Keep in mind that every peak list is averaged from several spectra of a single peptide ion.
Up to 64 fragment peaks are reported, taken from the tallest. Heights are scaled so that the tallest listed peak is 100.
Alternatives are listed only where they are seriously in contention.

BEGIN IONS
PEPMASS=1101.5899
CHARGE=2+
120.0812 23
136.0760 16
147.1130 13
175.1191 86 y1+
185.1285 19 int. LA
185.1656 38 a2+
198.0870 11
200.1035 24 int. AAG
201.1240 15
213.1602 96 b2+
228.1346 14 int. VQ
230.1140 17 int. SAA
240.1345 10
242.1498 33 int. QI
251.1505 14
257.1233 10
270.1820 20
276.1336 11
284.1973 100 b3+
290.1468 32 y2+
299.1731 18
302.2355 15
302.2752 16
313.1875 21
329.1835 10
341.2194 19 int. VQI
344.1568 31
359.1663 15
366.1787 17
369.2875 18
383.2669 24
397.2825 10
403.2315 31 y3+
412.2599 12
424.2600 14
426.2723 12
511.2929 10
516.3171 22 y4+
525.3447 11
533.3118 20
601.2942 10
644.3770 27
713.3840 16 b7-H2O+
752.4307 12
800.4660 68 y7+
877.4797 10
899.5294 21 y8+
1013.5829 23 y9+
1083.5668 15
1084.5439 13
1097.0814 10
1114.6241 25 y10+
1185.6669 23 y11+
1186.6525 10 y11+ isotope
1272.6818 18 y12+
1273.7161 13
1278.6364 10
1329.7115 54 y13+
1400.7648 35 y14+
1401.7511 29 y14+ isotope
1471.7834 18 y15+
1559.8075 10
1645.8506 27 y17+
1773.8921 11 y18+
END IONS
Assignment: VLAL(diox)QSSAAGSATNVGVQILDR
P(correct): 0.99
Calculated mass: 2201.1652 Da
Matched intensity: 62%
Source protein: Type-1 fimbrial protein, A chain (fimA, P04128)
Protein positions: 108-129
Taxon: Escherichia coli
Residues the ladder does not order: V1-L2, G16-Q18

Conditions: The material is from Escherichia coli. MS/MS fragmentation: HCD.